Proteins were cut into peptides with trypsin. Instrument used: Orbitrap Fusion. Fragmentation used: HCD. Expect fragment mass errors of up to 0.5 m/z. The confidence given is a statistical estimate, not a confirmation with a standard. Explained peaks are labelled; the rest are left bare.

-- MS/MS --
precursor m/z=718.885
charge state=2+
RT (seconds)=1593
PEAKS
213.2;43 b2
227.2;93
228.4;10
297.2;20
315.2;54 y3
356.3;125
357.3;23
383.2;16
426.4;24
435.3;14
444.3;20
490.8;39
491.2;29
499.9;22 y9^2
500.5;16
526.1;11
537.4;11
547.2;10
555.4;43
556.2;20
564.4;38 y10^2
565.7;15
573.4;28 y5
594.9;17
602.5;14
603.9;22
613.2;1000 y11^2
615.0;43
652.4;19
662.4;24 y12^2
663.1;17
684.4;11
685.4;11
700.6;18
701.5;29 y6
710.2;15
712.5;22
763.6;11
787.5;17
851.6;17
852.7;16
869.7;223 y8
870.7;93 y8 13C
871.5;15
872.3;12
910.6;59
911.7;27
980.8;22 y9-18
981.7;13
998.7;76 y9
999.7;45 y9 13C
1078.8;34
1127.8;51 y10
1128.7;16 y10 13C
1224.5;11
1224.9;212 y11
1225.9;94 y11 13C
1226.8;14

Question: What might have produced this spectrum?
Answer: IVPEEPAKEEPAK
Posterior probability: 99%
Could also be: none

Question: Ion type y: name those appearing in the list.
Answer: y3, y5, y6, y8, y9, y10, y11 and y12.